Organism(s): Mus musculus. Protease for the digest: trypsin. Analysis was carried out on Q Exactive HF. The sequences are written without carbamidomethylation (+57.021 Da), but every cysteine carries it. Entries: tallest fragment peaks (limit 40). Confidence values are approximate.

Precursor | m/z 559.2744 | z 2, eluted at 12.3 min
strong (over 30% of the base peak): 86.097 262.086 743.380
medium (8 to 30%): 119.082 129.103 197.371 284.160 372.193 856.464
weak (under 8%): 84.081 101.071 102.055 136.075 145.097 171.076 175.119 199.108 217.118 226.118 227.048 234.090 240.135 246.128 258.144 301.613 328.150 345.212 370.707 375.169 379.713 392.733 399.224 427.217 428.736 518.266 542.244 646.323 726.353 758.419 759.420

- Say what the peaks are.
  y1 = 175.119 | y4 = 518.266 | y5 = 646.323 | y6 = 743.380 | y6^2 = 372.193 | y7 = 856.464 | y7^2 = 428.736 | b2 = 262.086 | b3 = 375.169 | y6-17 = 726.353 | a2 = 234.090 | int PQ = 226.118 | immonium L/I = 86.097 | immonium Q = 101.071

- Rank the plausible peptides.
  1. TCIPQNQTR 0.98

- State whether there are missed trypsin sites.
  None were missed.

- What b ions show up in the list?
  b2 and b3.

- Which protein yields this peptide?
  Mucin-2 (Muc2, Q80Z19), residues 4460 to 4468.